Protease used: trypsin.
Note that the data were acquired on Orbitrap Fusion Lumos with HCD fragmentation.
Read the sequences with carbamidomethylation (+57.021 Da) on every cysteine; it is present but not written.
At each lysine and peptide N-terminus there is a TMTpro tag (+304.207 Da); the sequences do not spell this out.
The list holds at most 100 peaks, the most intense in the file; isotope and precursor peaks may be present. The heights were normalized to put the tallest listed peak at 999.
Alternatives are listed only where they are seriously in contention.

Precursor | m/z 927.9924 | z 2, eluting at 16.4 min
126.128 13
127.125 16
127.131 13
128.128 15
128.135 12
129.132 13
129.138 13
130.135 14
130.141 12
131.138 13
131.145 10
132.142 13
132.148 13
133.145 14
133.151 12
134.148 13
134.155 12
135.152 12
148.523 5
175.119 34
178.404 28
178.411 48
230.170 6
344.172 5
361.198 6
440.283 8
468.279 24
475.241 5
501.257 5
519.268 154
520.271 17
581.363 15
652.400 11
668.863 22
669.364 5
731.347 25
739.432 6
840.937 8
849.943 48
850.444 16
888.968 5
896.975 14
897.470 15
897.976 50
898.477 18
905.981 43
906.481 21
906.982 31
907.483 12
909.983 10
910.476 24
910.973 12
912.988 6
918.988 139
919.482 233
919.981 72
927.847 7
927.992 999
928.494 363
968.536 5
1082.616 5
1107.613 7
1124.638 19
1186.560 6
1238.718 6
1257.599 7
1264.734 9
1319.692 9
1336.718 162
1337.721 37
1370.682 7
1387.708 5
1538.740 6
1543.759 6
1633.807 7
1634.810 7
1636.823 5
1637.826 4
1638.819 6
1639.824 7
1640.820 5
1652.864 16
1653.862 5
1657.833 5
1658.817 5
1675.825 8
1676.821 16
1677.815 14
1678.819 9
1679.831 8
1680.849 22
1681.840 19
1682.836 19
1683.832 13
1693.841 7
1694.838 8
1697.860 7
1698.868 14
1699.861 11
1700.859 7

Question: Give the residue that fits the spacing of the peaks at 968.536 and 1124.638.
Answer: Subtraction gives 156.102, which matches the residue mass of arginine (R) (156.101).

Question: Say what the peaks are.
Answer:
ion	m/z
y1	175.12
y2	361.20
y4	519.27
y6	731.35
y12	1387.71
b1	468.28
b2	581.36
b3	652.40
b4	739.43
b6	968.54
b7	1124.64
b9	1336.72
b9++	668.86
b12++	840.94
y2-NH3	344.17
y4-H2O	501.26
y10-NH3	1186.56
y11-NH3	1257.60
y12-NH3	1370.68
b7-NH3	1107.61
b9-NH3	1319.69
a1	440.28
parent-H2O++	918.99
parent-NH3++	919.48
parent++	927.99
reporter ion	126.13
reporter ion	127.13
reporter ion	127.13
reporter ion	128.13
reporter ion	128.14
reporter ion	129.13
reporter ion	129.14
reporter ion	130.14
reporter ion	130.14
reporter ion	131.14
reporter ion	131.15
reporter ion	132.14
reporter ion	132.15
reporter ion	133.15
reporter ion	133.15
reporter ion	134.15
reporter ion	134.16
reporter ion	135.15
y4 13C	520.27
b9++ 13C	669.36
parent-NH3++ 13C	919.98
parent++ 13C	928.49
b9 13C	1337.72

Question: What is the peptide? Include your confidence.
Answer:
1) YIASTQRPDGTWR (0.99)